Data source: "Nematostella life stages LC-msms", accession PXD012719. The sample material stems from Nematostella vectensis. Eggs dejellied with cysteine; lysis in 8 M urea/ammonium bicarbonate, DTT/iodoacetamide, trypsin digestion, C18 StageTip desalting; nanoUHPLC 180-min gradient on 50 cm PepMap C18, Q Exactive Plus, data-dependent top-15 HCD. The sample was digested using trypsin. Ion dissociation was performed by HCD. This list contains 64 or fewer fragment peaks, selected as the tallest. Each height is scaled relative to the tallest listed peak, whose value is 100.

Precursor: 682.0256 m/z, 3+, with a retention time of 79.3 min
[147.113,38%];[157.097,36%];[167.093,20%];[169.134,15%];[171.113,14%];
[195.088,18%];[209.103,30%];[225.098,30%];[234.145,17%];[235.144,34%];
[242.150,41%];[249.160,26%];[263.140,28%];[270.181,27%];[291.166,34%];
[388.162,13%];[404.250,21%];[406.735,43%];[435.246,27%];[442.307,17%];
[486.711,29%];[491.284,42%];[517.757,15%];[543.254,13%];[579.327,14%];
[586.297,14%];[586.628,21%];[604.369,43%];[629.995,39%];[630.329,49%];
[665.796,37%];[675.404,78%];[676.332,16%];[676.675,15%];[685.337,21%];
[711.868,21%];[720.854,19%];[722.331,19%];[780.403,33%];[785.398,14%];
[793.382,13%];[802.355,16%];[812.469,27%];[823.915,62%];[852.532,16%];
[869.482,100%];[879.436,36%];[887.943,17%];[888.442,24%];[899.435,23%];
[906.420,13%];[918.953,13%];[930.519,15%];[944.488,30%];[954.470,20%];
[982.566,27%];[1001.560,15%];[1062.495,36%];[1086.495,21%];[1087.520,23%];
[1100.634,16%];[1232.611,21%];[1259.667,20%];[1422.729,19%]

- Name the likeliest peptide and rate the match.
  * GVLQSHYNYIGHALSLGSK [secure]

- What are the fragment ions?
  - 147.11: y1
- 157.10: b2
- 167.09: internal GH-CO
- 171.11: internal IG
- 195.09: internal GH
- 209.10: internal HA
- 225.10: internal SH
- 234.15: y2
- 242.15: internal LQ
- 270.18: b3
- 291.17: y3
- 388.16: internal SHY
- 404.25: y4
- 406.74: y8(2+)
- 435.25: y9(2+)
- 491.28: y5
- 604.37: y6
- 630.00: y17(3+)
- 630.33: y17(3+) 13C
- 675.40: y7
- 676.33: b12-H2O(2+)
- 685.34: b12(2+)
- 711.87: y13(2+)
- 720.85: b13(2+)
- 780.40: y14(2+)
- 785.40: b7
- 812.47: y8
- 823.92: y15(2+)
- 869.48: y9
- 879.44: y16-NH3(2+)
- 887.94: y16(2+)
- 888.44: y16(2+) 13C
- 899.44: b8
- 944.49: y17(2+)
- 982.57: y10
- 1062.50: b9
- 1232.61: b11
- 1259.67: y12
- 1422.73: y13